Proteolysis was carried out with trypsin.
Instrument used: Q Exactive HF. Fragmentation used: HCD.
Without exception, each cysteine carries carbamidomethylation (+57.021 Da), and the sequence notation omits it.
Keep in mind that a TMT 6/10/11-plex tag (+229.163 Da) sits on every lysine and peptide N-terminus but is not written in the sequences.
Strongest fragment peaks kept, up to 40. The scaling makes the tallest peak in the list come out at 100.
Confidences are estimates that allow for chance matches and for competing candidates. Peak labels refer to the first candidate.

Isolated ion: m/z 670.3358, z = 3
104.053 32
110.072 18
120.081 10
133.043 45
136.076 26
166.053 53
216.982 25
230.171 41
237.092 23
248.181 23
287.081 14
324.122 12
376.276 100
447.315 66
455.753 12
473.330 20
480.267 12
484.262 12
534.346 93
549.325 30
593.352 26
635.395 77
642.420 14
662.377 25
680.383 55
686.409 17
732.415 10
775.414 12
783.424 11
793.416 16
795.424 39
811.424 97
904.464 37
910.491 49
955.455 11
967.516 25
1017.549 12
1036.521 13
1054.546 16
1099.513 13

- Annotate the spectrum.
  376.276 -> y1 +K; 447.315 -> y2 +A; 534.346 -> y3 +S; 635.395 -> y4 +T; 795.424 -> y5 +C; 955.455 -> y6 +C; 1099.513 -> y8 +GS; 480.267 -> b2 +SY; 593.352 -> b3 +L; 680.383 -> b4 +S; 811.424 -> b5 +M; 910.491 -> b6 +V; 967.516 -> b7 +G; 1054.546 -> b8 +S; 662.377 -> b4-H2O; 793.416 -> b5-H2O; 783.424 -> a5; 104.053 -> Imm-M; 133.043 -> Imm-C(cam); 136.076 -> Imm-Y; 230.171 -> whole tag

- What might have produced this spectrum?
  SYLSMVGSCCTSAK
Conf.: 0.99

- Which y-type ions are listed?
  y1, y2, y3, y4, y5, y6 and y8.